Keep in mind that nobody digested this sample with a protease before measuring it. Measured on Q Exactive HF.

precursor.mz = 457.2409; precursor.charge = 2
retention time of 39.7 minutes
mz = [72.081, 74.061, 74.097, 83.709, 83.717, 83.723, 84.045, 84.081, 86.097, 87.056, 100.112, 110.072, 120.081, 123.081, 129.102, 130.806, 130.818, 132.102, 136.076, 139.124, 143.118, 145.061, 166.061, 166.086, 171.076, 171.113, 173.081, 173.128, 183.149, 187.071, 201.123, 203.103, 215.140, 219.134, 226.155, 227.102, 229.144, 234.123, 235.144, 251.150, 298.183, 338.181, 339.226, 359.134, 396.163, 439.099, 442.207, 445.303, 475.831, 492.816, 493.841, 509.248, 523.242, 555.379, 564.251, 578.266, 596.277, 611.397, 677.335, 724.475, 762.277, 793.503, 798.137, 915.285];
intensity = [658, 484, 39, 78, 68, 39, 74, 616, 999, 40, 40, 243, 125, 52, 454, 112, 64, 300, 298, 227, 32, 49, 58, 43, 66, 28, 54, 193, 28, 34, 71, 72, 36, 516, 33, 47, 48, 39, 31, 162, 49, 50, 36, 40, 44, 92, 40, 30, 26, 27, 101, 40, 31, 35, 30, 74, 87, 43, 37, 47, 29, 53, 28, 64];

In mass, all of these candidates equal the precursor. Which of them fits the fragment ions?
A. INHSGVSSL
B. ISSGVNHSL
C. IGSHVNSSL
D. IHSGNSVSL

Result: D, IHSGNSVSL.

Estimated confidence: 99%
Fragment annotation:
y1	132.102
y2	219.134
b2	251.150
b3	338.181
b5	509.248
b6	596.277
y2-H2O	201.123
b6-H2O	578.266
b7-H2O	677.335
int(SG)	145.061
int(HSGN)	396.163
Imm-V	72.081
Imm-L/I	86.097
Imm-N	87.056
Imm-H	110.072